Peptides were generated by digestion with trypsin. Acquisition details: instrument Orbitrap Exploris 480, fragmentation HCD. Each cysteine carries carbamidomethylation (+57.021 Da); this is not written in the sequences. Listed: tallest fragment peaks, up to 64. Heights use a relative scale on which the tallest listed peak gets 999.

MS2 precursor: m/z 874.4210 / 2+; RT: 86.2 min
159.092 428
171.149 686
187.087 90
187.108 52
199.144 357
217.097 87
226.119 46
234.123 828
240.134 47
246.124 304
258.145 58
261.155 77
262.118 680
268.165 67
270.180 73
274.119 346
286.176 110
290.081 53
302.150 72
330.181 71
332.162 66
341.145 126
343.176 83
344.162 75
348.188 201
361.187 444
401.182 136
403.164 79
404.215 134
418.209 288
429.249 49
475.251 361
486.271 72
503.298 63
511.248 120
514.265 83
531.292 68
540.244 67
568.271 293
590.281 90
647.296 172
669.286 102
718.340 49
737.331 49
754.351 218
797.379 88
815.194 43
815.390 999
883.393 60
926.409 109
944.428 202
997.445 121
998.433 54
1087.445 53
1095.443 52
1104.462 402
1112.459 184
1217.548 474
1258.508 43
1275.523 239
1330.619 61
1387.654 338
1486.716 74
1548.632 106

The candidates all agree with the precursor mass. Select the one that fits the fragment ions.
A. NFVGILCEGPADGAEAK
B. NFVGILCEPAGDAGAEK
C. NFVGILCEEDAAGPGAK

B

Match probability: 99%
Peak labels: 404.215 = y4, 475.251 = y5, 590.281 = y6, 647.296 = y7, 718.340 = y8, 815.390 = y9, 944.428 = y10, 1104.462 = y11, 1217.548 = y12, 1330.619 = y13, 1387.654 = y14, 1486.716 = y15, 262.118 = b2, 361.187 = b3, 418.209 = b4, 531.292 = b5, 258.145 = y2-H2O, 797.379 = y9-H2O, 1087.445 = y11-NH3, 343.176 = b3-H2O, 344.162 = b3-NH3, 401.182 = b4-NH3, 514.265 = b5-NH3, 234.123 = a2, 503.298 = a5, 226.119 = internal-PAG, 270.180 = internal-VGI, 290.081 = internal-CE, 341.145 = internal-PAGD, 403.164 = internal-LCE
Likely interfering peptide: VVSWYDNEWGYSNK/2 at m/z 873.89, with 199.144 = b2, 261.155 = y2, 286.176 = b3, 348.188 = y3, 511.248 = y4, 568.271 = y5, 754.351 = y6, 883.393 = y7, 1112.459 = y9, 1275.523 = y10, 1548.632 = y12